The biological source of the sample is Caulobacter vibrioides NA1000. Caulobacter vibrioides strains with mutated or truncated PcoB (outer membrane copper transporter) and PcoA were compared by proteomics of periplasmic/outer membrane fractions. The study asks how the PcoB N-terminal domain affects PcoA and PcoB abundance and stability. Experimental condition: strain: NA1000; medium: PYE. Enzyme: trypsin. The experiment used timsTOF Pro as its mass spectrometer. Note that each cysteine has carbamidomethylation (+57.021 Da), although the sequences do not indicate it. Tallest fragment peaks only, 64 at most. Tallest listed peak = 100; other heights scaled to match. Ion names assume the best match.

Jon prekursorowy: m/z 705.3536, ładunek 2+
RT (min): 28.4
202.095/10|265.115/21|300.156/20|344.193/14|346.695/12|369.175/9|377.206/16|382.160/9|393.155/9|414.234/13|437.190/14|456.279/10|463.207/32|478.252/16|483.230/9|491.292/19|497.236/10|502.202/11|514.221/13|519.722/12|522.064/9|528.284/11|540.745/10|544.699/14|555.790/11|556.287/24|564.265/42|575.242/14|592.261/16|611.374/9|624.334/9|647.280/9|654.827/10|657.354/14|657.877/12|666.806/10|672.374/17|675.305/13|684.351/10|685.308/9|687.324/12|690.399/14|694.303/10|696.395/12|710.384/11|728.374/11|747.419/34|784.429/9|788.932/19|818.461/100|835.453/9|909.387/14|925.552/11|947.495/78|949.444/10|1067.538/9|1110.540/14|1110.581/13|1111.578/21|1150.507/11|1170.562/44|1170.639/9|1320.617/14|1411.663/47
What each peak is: 377.206 is y3 +TEK, 478.252 is y4 +T, 690.399 is y6 +LV, 747.419 is y7 +G, 818.461 is y8 +A, 947.495 is y9 +E, 1110.581 is y10 +Y, 555.790 is y10²⁺, 300.156 is b3 +AEV, 592.261 is b5 +YE, 564.265 is a5
Shortlist:
#1 AEVYEAGLVTTEK - fairly high
Modified residues: none | Chemical formula: C62H100N14O23 | Backbone bonds with an ion: 7 of 12 | Protein: Tetraacyldisaccharide 4'-kinase (lpxK, B8GYH3) | Precursor neutral mass: 1408.693 Da